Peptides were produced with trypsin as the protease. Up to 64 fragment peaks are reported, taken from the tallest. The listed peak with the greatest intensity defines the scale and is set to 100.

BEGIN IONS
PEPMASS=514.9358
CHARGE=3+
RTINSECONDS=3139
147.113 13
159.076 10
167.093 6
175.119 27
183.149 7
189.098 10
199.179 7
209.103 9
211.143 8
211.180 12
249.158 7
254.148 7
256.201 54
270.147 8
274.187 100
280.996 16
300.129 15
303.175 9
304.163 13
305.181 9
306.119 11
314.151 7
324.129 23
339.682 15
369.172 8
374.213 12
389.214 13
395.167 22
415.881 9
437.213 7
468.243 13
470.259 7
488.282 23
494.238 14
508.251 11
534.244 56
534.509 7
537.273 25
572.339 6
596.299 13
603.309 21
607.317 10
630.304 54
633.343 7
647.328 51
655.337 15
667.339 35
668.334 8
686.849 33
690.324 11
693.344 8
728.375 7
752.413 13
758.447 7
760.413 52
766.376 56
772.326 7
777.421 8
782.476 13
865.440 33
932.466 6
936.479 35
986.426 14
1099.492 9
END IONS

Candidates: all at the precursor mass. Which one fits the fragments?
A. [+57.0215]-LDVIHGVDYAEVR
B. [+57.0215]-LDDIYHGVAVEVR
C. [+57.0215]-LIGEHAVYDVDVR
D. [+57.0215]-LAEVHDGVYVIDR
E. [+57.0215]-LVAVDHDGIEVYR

C fits best.

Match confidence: probable
Peak assignments: y(1)+ 175.12, int HA 209.10, a(2)+ 256.20, y(2)+ 274.19, b(5)++ 304.16, int GEH-H2O 306.12, int GEH 324.13, b(6)++ 339.68, y(3)+ 389.21, int GEHA 395.17, int IGEH 437.21, b(4)+ 470.26, y(4)+ 488.28, y(9)++ 537.27, y(5)+ 603.31, b(5)+ 607.32, y(11)++ 630.30, y(12)++ 686.85, y(6)+ 766.38, b(7)+ 777.42, y(7)+ 865.44, y(8)+ 936.48